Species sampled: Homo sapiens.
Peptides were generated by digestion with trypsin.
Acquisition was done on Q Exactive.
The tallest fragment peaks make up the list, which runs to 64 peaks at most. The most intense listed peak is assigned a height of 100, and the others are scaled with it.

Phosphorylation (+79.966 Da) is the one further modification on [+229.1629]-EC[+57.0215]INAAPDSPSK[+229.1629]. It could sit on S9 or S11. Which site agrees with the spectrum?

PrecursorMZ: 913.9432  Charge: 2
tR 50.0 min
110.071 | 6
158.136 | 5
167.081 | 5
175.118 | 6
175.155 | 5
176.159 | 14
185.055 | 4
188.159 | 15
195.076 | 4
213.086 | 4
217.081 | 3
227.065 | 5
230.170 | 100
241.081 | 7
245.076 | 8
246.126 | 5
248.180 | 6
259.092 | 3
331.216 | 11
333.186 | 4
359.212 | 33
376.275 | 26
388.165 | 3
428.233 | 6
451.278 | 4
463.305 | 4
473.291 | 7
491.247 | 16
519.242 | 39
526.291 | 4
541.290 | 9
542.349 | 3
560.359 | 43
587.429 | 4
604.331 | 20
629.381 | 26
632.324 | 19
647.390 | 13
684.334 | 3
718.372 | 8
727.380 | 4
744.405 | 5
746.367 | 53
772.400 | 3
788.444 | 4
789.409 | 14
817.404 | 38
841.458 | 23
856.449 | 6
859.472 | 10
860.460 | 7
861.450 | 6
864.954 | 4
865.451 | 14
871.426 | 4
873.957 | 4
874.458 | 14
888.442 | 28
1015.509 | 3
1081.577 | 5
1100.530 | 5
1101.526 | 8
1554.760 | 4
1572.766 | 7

Judged by y2 at 463.305 and y3 at 560.359, the fit is to S9 and not to S11. The peptide is [+229.1629]-EC[+57.0215]INAAPDS[+79.9663]PSK[+229.1629], with the modification on S9.

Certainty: 99%
Ion assignments:
230.170,intact tag
746.367,b4
560.359,y3
519.242,b2
817.404,b5
359.212,b1
888.442,b6
376.275,y1
629.381,y4-H3PO4
841.458,y6-H3PO4
604.331,a3
632.324,b3
491.247,a2
789.409,a5
331.216,a1
718.372,a4
744.405,y5-H3PO4
1100.530,b8
463.305,y2
864.954,precursor-H3PO4(2+)
213.086,internal PD
542.349,y3-H2O
388.165,internal C[+57.0215]IN